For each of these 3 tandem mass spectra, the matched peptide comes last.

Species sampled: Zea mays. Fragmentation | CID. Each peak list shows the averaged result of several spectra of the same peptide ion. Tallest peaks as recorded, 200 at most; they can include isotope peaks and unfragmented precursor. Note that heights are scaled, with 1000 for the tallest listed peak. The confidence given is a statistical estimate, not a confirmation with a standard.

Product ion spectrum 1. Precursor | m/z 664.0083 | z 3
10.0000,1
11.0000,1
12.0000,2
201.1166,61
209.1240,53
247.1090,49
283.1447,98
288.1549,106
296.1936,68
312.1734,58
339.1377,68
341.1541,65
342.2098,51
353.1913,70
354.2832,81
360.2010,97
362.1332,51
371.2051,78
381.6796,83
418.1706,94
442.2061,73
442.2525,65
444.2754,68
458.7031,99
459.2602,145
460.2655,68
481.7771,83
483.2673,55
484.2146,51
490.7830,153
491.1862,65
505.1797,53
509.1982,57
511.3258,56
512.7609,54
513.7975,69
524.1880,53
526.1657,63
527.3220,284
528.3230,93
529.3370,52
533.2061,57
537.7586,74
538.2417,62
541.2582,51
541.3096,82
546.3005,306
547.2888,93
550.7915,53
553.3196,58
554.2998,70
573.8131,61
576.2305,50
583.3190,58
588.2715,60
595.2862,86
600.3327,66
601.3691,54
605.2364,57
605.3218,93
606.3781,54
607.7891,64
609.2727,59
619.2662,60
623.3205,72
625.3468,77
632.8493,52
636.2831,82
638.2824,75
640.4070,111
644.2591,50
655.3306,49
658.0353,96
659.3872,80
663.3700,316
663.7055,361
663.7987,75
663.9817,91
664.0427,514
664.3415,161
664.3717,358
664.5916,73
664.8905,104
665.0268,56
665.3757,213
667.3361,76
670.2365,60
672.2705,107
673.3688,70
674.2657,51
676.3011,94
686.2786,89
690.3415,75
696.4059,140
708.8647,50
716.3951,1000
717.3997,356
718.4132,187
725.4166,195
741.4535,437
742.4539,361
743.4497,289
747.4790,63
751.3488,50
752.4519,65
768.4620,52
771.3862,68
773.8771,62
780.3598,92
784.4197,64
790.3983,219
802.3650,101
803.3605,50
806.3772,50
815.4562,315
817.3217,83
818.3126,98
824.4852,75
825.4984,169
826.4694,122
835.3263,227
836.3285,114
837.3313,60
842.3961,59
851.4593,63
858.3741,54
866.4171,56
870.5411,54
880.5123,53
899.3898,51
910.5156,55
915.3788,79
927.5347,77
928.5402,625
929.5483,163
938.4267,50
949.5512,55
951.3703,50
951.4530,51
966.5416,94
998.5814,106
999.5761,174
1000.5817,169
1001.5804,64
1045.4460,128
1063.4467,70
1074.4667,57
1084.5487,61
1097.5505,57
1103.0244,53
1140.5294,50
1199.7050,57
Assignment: METFYYVQLVGISVGGAR, probability 0.99
Intensity explained: 27%
What each peak is: {"360.2010": "y4", "362.1332": "b3", "442.2525": "y5-NH3", "459.2602": "y5", "460.2655": "y5+i", "491.1862": "b4-H2O", "509.1982": "b4", "546.3005": "y6", "644.2591": "a5", "659.3872": "y7", "672.2705": "b5", "716.3951": "y8", "717.3997": "y8+i", "718.4132": "y8+2i", "815.4562": "y9", "817.3217": "b6-H2O", "835.3263": "b6", "836.3285": "b6+i", "837.3313": "b6+2i", "910.5156": "y10-H2O", "928.5402": "y10", "929.5483": "y10+i", "1045.4460": "b8-NH3"}

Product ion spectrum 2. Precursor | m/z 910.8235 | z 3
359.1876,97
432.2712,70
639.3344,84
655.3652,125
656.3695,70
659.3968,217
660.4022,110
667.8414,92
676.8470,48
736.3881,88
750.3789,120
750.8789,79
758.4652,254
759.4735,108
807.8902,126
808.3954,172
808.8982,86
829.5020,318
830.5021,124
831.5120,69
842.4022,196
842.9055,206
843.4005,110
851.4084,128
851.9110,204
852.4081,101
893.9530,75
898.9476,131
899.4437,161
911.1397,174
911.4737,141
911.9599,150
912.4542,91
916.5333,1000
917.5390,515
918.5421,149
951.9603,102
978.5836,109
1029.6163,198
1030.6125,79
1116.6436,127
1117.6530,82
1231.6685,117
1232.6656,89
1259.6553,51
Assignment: LTGSPAKPLIDDSGFDSISAVNLTAIK, probability 0.90
Intensity explained: 87%
What each peak is: {"359.1876": "b4", "432.2712": "y4", "639.3344": "b13-H2O^2", "655.3652": "b7", "656.3695": "b7+i", "659.3968": "y6", "660.4022": "y6+i", "667.8414": "b14-H2O^2", "676.8470": "b14^2", "750.3789": "b15^2", "750.8789": "b15^2+i", "758.4652": "y7", "759.4735": "y7+i", "807.8902": "b16^2", "808.3954": "b16^2+i", "808.8982": "b16^2+2i", "829.5020": "y8", "830.5021": "y8+i", "831.5120": "y8+2i", "842.4022": "b17-H2O^2", "842.9055": "b17-H2O^2+i", "843.4005": "b17-H2O^2+2i", "851.4084": "b17^2", "851.9110": "b17^2+i", "852.4081": "b17^2+2i", "898.9476": "b18-H2O^2", "899.4437": "b18-NH3^2", "916.5333": "y9", "917.5390": "y9+i", "918.5421": "y9+2i", "978.5836": "b10", "1029.6163": "y10", "1030.6125": "y10+i", "1116.6436": "y11", "1117.6530": "y11+i", "1231.6685": "y12", "1232.6656": "y12+i"}

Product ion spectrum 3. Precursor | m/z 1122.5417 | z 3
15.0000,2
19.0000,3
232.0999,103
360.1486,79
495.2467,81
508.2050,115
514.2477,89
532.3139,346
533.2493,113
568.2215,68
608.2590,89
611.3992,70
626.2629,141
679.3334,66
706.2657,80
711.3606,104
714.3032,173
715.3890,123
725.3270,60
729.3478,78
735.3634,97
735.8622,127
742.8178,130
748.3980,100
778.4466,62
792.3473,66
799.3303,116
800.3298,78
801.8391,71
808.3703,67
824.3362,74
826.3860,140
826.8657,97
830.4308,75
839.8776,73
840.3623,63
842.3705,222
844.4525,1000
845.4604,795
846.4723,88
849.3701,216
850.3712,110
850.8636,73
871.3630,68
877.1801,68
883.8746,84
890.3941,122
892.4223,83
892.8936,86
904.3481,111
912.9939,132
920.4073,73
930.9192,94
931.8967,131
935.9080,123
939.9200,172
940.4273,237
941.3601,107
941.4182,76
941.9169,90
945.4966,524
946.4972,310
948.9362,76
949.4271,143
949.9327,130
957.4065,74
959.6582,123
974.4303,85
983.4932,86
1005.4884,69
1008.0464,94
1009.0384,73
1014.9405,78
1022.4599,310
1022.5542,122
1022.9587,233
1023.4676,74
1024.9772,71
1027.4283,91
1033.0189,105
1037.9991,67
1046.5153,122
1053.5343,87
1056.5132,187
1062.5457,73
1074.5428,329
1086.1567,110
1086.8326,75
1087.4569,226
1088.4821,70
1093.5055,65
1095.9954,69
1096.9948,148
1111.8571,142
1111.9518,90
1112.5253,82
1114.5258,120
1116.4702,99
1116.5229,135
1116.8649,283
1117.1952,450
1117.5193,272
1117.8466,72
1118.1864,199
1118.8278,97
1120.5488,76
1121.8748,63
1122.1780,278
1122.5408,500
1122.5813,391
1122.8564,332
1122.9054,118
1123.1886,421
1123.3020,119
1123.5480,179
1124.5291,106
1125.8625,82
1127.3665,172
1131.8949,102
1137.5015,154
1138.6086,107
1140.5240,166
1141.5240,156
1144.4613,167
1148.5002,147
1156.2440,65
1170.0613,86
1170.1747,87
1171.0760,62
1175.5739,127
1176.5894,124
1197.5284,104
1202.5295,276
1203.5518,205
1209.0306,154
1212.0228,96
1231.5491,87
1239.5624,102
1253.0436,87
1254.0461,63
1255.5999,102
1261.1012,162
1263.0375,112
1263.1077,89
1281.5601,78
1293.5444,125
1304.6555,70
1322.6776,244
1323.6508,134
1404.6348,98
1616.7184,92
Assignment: PADMDALQNALDNNNVSLFFTETPTNPFLR, probability 0.90
Intensity explained: 32%
What each peak is: {"495.2467": "internal-SLFF", "532.3139": "y4", "714.3032": "b7", "735.3634": "y12^2", "735.8622": "y12^2+i", "824.3362": "b8-H2O", "826.3860": "y14-H2O^2", "842.3705": "b8", "844.4525": "y7", "845.4604": "y7+i", "846.4723": "y7+2i", "945.4966": "y8", "946.4972": "y8+i", "1027.4283": "b10", "1056.5132": "y9-H2O", "1074.5428": "y9", "1112.5253": "a11", "1116.5229": "p-H2O^3", "1116.8649": "p-H2O^3+i", "1117.1952": "p-H2O^3+2i", "1117.5193": "p-H2O^3+3i", "1140.5240": "b11", "1141.5240": "b11+i", "1170.0613": "y20^2", "1175.5739": "y10", "1176.5894": "y10+i", "1304.6555": "y11-H2O", "1322.6776": "y11"}